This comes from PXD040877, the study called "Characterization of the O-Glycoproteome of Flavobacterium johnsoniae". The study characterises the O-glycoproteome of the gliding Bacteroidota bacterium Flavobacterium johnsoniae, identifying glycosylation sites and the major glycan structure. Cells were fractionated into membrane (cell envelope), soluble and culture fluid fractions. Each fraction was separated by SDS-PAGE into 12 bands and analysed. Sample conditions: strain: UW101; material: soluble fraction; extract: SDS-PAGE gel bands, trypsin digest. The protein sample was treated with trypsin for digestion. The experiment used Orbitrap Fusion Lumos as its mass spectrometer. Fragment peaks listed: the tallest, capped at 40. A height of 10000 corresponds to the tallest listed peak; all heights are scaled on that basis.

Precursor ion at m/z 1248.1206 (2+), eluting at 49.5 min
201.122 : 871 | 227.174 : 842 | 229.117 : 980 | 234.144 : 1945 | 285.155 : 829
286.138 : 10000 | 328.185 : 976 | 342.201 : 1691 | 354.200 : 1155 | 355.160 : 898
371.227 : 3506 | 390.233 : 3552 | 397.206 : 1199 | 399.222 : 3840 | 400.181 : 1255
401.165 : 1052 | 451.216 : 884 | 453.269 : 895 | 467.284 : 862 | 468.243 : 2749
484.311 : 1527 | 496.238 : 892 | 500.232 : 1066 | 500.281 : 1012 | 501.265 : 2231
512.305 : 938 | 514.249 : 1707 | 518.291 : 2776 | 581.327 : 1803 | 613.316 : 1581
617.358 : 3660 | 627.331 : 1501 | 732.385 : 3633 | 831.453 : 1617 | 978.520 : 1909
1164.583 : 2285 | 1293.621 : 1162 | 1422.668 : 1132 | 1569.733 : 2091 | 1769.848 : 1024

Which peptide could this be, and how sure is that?
LGDLIDVSIFEEGEFVDVQGVSK
Confidence: 99%

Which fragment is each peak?
y_2 at 234.14, y_4 at 390.23, y_5 at 518.29, y_6 at 617.36, y_7 at 732.39, y_8 at 831.45, y_9 at 978.52, y_11 at 1164.58, y_12 at 1293.62, y_13 at 1422.67, y_14 at 1569.73, y_16 at 1769.85, b_3 at 286.14, b_4 at 399.22, b_5 at 512.31, b_6 at 627.33, y_5-H2O at 500.28, y_5-NH3 at 501.27, a_4 at 371.23, a_5 at 484.31, internal SI at 201.12, internal LI at 227.17, internal DL at 229.12, internal VQG at 285.16, internal IDV at 328.19, internal DLI at 342.20, internal DVQG at 400.18

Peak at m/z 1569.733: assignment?
m/z 1569.733 is labelled y_14, which refers to the last 14 residues (FEEGEFVDVQGVSK), charge 1+.

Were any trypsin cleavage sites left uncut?
Zero.

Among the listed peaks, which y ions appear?
y2, y4, y5, y6, y7, y8, y9, y11, y12, y13, y14 and y16.